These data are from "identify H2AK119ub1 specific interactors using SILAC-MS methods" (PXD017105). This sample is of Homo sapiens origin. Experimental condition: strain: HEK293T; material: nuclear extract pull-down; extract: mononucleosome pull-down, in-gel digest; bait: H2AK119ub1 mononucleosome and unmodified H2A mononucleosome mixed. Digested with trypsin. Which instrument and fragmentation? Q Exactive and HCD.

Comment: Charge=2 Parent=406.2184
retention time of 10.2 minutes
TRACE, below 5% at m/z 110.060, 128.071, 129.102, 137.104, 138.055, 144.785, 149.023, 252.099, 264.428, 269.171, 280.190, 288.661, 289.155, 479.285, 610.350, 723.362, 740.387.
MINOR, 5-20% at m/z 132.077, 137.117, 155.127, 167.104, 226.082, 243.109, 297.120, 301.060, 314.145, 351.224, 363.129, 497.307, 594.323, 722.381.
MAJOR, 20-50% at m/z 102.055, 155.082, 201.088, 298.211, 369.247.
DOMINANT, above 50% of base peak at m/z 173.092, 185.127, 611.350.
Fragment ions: 185.127 = y1 +R[Label:13C(6)15N(4)] | 298.211 = y2 +L | 369.247 = y3 +A | 497.307 = y4 +Q | 611.350 = y5 +N | 740.387 = y6 +E | 201.088 = b2 +AE | 594.323 = y5-NH3 | 722.381 = y6-H2O | 723.362 = y6-NH3 | 297.120 = b3-H2O | 173.092 = a2 | 243.109 = internal-NQ | 314.145 = internal-NQA | 102.055 = E immonium
Interpretation: AENQALR[Label:13C(6)15N(4)] - confident
Modifications: a heavy SILAC label on R7
Theoretical neutral mass: 810.4223 Da
Error: -0.1 ppm
Share of listed intensity explained: 77%
Organism: Homo sapiens
Measured neutral mass: 810.422 Da